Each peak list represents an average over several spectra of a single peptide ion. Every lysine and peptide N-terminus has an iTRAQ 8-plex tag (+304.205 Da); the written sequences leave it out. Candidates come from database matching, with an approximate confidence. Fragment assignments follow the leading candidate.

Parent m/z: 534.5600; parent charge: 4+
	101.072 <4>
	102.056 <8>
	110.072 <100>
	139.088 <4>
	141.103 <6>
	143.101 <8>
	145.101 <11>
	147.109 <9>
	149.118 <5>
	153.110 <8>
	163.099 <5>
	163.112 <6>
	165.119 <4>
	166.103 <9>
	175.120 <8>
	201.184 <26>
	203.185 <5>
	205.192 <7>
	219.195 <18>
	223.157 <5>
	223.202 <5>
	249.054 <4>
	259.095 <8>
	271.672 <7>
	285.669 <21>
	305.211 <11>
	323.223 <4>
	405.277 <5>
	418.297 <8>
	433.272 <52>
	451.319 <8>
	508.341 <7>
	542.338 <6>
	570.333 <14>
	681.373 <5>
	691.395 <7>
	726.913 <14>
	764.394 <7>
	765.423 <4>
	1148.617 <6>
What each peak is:
  451.32 y1+
  691.40 y10++
  726.91 y11++
  433.27 b1+
  570.33 b2+
  285.67 b2++
  405.28 a1+
  542.34 a2+
  101.07 Imm-Q
  110.07 Imm-H
  305.21 intact tag
Best candidate: QHIAALGRPDFSSK
How sure: high
Molecular formula: C81[13C]14H155N27[15N]2O26; Theoretical neutral mass: 2134.2108 Da; Share of listed intensity explained: 53%; Backbone bonds with an ion: 5 of 13

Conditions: This one is from Escherichia coli. Fragmentation: HCD.